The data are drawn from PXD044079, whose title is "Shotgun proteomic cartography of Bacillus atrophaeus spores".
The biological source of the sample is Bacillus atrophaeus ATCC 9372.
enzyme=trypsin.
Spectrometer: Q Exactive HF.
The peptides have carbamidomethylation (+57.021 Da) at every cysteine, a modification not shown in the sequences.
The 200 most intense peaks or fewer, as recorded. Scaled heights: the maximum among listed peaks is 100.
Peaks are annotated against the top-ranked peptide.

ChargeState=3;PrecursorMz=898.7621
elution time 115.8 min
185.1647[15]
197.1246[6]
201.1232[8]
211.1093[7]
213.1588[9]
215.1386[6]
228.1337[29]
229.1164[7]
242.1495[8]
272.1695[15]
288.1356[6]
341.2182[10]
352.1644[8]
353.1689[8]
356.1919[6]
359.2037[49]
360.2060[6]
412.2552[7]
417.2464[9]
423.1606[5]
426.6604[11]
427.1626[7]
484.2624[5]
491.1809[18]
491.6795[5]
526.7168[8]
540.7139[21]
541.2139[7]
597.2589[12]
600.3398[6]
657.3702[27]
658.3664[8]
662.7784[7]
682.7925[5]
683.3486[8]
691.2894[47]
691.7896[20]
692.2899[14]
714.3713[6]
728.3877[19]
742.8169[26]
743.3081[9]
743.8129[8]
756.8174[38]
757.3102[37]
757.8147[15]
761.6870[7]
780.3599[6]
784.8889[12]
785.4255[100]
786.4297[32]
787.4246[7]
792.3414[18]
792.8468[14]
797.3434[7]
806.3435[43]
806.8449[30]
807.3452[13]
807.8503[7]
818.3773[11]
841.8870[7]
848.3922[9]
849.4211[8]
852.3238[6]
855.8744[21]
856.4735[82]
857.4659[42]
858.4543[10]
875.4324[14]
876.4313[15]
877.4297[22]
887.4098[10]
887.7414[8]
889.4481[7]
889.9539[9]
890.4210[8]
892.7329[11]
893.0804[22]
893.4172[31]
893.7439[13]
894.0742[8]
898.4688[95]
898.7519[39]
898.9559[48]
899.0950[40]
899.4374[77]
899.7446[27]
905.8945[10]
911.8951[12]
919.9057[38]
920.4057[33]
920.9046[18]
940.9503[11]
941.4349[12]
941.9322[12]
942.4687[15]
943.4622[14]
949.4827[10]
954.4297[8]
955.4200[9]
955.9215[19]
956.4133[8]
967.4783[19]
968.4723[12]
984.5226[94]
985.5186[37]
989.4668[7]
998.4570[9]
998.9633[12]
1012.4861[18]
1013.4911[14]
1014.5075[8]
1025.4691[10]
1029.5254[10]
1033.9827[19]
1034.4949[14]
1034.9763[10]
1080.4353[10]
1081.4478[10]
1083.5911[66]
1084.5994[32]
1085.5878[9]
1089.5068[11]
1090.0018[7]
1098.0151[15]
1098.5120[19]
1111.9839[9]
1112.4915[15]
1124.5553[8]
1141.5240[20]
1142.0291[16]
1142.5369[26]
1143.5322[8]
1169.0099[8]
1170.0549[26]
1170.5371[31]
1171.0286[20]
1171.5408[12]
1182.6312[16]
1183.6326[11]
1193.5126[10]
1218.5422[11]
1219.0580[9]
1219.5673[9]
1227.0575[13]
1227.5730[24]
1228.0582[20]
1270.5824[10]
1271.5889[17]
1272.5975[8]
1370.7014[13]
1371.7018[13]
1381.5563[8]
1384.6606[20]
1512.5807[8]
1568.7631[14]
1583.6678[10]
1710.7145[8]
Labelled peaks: y3 +PSR at 359.20 | y5 +QI at 600.34 | y6 +G at 657.37 | y8 +GA at 785.43 | y9 +A at 856.47 | y10 +Q at 984.52 | y11 +V at 1083.59 | y14 +GMV at 1370.70 | y17(2+) +VIM at 857.47 | y19(2+) +D(k)E at 998.46 | y20(2+) +A at 1033.98 | y21(2+) +Q at 1098.02 | y22(2+) +S at 1141.52 | y23(2+) +G at 1170.05 | y24(2+) +N at 1227.06 | y24(3+) at 818.38 | b3 +AGI at 242.15 | b4 +N at 356.19 | b9 at 852.32 | b11 +EV at 1080.44 | b12 +I at 1193.51 | b14 +MG at 1381.56 | y4-NH3(2+) at 228.13 | y10-NH3 at 967.48 | y19-H2O(2+) at 989.47 | y20-NH3(2+) at 1025.47 | y21-NH3(2+) at 1089.51 | y24-NH3(2+) at 1218.54 | parent-NH3(3+) at 893.08 | VI-CO internal at 185.16 | EV-CO internal at 201.12 | EV-H2O internal at 211.11 | VI internal at 213.16 | EV internal at 229.12 | GMV internal at 288.14 | y3 13C at 360.21 | y8 13C at 786.43 | parent-NH3(3+) 13C at 893.42 | parent-NH3(3+) 13C2 at 893.74 | parent-NH3(3+) 13C3 at 894.07 | y10 13C at 985.52 | y19(2+) 13C at 998.96 | b11 13C at 1081.45 | y11 13C at 1084.60 | y21-NH3(2+) 13C at 1090.00 | y21(2+) 13C at 1098.51 | y22(2+) 13C at 1142.03 | y22(2+) 13C2 at 1142.54 | y14 13C at 1371.70
Best candidate: AGINGSQADEVIMGMVVQAGAGQIPSR with a potassium ion in place of a proton (+37.956 Da); the site is not settled
How sure: fairly confident
Other possibilities: n/a
Protein match: acetyl-CoA C-acetyltransferase (BATR1942_10390, A0ABM5LYN8); Measured neutral mass: 2693.264 Da